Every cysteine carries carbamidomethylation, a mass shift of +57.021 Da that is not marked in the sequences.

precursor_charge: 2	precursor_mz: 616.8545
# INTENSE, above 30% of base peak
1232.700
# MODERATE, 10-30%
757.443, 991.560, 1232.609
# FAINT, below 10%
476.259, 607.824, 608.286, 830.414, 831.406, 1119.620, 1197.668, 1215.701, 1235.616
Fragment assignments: 757.44 [y6] | 991.56 [y8] | 1119.62 [y9] | 476.26 [b4] | 1232.70 [precursor]
Best candidate: LQPHPGLEK[hydroxyisobutyryl]K
Estimated probability: 30%
Not ruled out: LQPHPGLEKK[hydroxyisobutyryl] (confidence 5%)
Too few site-determining ions to place the modification firmly.
Neutral mass: 1231.694 Da

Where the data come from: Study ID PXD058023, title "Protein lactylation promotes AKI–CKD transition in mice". Organism of origin: Mus musculus. Recorded for this sample: material: kidney. Digest: trypsin. What were the spectra measured on? timsTOF Pro. The software merged each recognised isotope cluster into one peak at charge 1.